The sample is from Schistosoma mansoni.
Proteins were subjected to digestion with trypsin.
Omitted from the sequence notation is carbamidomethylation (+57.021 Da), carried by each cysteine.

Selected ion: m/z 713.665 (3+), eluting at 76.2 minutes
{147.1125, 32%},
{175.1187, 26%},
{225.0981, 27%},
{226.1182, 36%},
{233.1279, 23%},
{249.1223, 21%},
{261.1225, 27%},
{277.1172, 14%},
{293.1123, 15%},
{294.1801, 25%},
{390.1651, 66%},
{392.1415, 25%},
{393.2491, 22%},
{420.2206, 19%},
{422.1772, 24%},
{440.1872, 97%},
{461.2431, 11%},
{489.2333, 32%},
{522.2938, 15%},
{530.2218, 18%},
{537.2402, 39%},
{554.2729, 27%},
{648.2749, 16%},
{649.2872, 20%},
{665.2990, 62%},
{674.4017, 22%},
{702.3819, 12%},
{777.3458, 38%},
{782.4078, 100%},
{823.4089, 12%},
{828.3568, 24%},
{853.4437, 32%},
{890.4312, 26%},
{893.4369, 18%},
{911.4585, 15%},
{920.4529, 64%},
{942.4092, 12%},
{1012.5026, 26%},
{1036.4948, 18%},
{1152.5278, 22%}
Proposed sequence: HSTNPQYNNATEPYEVFK, 99%
Modified residues: none | Formula: C95H135N25O32 | Share of listed intensity explained: 64% | From protein: Cytochrome c oxidase subunit 5A, mitochondrial (A0A3Q0KPQ7) | Residues: 28-45 | Neutral mass: 2137.973 Da | Cleavage: one end was not made by the enzyme | Order not fixed by the main ion series: H1-S2, T3-N4, N9-A10, P13-Y14
Ion assignments:
{147.1125, 32%} <y1>,
{175.1187, 26%} <?>,
{225.0981, 27%} <b2>,
{226.1182, 36%} <PQ internal>,
{233.1279, 23%} <PY-CO internal>,
{249.1223, 21%} <?>,
{261.1225, 27%} <PY internal>,
{277.1172, 14%} <?>,
{293.1123, 15%} <YE internal>,
{294.1801, 25%} <y2>,
{390.1651, 66%} <EPY internal>,
{392.1415, 25%} <?>,
{393.2491, 22%} <y3>,
{420.2206, 19%} <?>,
{422.1772, 24%} <b4-H2O>,
{440.1872, 97%} <b4>,
{461.2431, 11%} <?>,
{489.2333, 32%} <PYEV internal>,
{522.2938, 15%} <y4>,
{530.2218, 18%} <?>,
{537.2402, 39%} <b5>,
{554.2729, 27%} <?>,
{648.2749, 16%} <b6-NH3>,
{649.2872, 20%} <?>,
{665.2990, 62%} <b6>,
{674.4017, 22%} <?>,
{702.3819, 12%} <?>,
{777.3458, 38%} <?>,
{782.4078, 100%} <y6>,
{823.4089, 12%} <?>,
{828.3568, 24%} <b7>,
{853.4437, 32%} <?>,
{890.4312, 26%} <?>,
{893.4369, 18%} <y7-H2O>,
{911.4585, 15%} <y7>,
{920.4529, 64%} <?>,
{942.4092, 12%} <b8>,
{1012.5026, 26%} <y8>,
{1036.4948, 18%} <?>,
{1152.5278, 22%} <?>